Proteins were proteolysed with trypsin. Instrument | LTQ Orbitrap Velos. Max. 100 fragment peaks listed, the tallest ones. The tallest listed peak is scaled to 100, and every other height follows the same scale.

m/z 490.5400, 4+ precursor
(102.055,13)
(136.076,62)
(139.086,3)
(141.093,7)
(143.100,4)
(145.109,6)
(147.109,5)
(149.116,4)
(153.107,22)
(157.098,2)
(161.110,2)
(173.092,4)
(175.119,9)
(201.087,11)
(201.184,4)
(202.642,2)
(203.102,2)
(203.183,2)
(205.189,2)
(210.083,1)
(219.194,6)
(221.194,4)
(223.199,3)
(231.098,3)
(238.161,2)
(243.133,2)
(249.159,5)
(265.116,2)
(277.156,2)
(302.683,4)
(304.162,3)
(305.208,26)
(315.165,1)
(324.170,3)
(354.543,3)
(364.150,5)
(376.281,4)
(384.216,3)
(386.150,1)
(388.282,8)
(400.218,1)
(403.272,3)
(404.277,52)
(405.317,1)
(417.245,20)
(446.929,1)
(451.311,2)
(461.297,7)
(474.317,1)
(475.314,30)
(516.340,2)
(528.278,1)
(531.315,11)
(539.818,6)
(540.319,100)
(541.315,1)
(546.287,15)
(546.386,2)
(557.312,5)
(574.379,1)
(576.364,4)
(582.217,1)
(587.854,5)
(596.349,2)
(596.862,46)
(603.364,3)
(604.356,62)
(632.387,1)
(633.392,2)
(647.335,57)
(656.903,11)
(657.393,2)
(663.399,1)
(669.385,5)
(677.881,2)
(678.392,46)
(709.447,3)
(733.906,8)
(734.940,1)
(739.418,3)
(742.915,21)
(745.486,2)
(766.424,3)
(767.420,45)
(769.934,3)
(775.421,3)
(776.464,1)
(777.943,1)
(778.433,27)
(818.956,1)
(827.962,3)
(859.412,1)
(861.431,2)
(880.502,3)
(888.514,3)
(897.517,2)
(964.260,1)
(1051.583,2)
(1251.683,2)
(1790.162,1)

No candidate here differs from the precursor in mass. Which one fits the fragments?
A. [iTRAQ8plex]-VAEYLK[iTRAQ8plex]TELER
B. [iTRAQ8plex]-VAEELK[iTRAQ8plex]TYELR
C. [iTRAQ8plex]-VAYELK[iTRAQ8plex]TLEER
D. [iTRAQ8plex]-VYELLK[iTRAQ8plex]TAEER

The answer is A.

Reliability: confident
Ion assignments:
m/z 175.119: y1
m/z 304.162: y2
m/z 417.245: y3
m/z 546.287: y4
m/z 647.335: y5
m/z 324.170: y5++
m/z 540.319: y6++
m/z 596.862: y7++
m/z 678.392: y8++
m/z 742.915: y9++
m/z 778.433: y10++
m/z 404.277: b1
m/z 475.314: b2
m/z 604.356: b3
m/z 767.420: b4
m/z 880.502: b5
m/z 656.903: b6++
m/z 400.218: y3-NH3
m/z 528.278: y4-H2O
m/z 315.165: y5-H2O++
m/z 531.315: y6-H2O++
m/z 587.854: y7-H2O++
m/z 669.385: y8-H2O++
m/z 733.906: y9-H2O++
m/z 376.281: a1
m/z 576.364: a3
m/z 173.092: internal AE-CO
m/z 201.087: internal AE
m/z 203.102: internal TE-CO
m/z 231.098: internal TE
m/z 243.133: internal EL
m/z 364.150: internal AEY
m/z 546.386: internal LK[iTRAQ8plex]
m/z 663.399: internal K[iTRAQ8plex]TE
m/z 709.447: internal YLK[iTRAQ8plex]
m/z 102.055: imm. E
m/z 136.076: imm. Y